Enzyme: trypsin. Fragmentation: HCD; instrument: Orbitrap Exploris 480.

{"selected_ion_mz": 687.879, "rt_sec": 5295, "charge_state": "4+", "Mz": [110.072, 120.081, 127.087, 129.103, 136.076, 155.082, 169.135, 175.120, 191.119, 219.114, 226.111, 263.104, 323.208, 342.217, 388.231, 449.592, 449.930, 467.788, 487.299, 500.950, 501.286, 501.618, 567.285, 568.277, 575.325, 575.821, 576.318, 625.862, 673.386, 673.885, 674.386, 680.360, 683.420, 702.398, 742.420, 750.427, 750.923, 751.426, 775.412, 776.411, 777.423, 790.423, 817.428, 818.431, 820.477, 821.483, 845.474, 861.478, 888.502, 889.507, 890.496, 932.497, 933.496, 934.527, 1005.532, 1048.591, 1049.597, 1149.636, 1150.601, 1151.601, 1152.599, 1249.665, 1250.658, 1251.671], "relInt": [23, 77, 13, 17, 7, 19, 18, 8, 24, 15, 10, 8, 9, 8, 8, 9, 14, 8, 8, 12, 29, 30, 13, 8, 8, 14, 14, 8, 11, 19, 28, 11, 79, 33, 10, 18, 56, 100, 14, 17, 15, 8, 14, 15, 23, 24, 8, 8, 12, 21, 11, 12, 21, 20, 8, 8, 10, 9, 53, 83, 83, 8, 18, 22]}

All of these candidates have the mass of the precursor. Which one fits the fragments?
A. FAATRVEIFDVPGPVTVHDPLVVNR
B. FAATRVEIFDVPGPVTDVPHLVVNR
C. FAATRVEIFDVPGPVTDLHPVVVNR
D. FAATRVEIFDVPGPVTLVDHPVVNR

Answer: C

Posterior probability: 0.99
Annotated peaks:
175.120	y1
388.231	y3
487.299	y4
683.420	y6
342.217	y6^2
820.477	y7
1048.591	y9
1149.636	y10
575.325	y10^2
673.386	y12^2
750.427	y14^2
219.114	b2
775.412	b7
888.502	b8
1150.601	b10
1249.665	b11
567.285	b10-17^2
191.119	a2
110.072	imm(H)
120.081	imm(F)
821.483	y7 isotope
1049.597	y9 isotope